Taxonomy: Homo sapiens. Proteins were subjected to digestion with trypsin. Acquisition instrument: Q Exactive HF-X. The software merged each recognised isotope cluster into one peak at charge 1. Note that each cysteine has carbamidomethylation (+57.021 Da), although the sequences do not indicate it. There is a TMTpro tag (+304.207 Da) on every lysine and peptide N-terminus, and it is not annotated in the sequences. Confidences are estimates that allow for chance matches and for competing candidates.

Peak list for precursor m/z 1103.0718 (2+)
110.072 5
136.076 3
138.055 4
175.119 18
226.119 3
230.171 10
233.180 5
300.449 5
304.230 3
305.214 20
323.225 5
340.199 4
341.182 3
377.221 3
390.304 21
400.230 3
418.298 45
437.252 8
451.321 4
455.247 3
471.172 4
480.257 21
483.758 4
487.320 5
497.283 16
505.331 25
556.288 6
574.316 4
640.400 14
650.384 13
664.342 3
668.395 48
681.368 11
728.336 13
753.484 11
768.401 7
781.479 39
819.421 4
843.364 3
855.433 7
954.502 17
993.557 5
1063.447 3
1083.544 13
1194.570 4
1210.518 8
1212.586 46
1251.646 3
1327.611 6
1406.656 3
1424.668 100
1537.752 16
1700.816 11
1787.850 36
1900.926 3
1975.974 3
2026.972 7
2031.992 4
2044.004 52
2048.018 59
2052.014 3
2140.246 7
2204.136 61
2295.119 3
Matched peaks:
| m/z | ion |
|---|---|
| 175.119 | y1 |
| 400.230 | y3 |
| 497.283 | y4 |
| 681.368 | y6 |
| 768.401 | y7 |
| 855.433 | y8 |
| 954.502 | y9 |
| 1083.544 | y10 |
| 1212.586 | y11 |
| 1327.611 | y12 |
| 1424.668 | y13 |
| 1537.752 | y14 |
| 1700.816 | y15 |
| 1787.850 | y16 |
| 418.298 | b1 |
| 505.331 | b2 |
| 668.395 | b3 |
| 781.479 | b4 |
| 993.557 | b6 |
| 1251.646 | b8 |
| 480.257 | y4-17 |
| 664.342 | y6-17 |
| 1194.570 | y11-18 |
| 1406.656 | y13-18 |
| 487.320 | b2-18 |
| 650.384 | b3-18 |
| 390.304 | a1 |
| 640.400 | a3 |
| 753.484 | a4 |
| 226.119 | int PQ |
| 471.172 | int PDEE |
| 136.076 | imm Y |
| 305.214 | whole tag |
Match: ISYIPDEEVSSPSPPQR
Estimated probability: 99%
Close rivals: nothing close
Mods: only the fixed ones
Calculated monoisotopic mass: 2204.1286 Da
Error: +0.2 ppm
Intensity explained: 66%
Bond coverage: 14 of 16
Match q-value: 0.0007
Protein match: Insulin-like growth factor 2 mRNA-binding protein 2 (IGF2BP2, Q9Y6M1)
Protein's organism: Homo sapiens
Observed mass: 2204.129 Da